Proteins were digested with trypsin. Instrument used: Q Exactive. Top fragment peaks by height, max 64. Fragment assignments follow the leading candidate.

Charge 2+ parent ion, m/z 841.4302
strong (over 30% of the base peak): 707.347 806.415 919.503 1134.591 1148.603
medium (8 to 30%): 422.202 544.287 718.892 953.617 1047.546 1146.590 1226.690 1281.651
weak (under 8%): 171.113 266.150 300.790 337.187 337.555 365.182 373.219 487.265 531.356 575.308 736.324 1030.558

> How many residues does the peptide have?
Its length is 15 residues.

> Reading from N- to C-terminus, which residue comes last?
Arginine, symbol R.

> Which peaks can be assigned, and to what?
- y3, 373.219
- y4, 487.265
- y5, 544.287
- y6, 707.347
- y7, 806.415
- y8, 919.503
- y9, 1047.546
- y10, 1134.591
- y11, 1281.651
- b2, 171.113

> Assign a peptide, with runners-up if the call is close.
GLETFSQLVYGNPTR
Conf.: very high, 99%

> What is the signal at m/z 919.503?
What appears at m/z 919.503 is y8, namely the last 8 residues (LVYGNPTR), charge 1+.

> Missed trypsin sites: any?
It has none.

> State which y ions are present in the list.
y3, y4, y5, y6, y7, y8, y9, y10 and y11.

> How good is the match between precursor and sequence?
Taking 841.4308 as the calculated m/z, the error equals -0.8 ppm.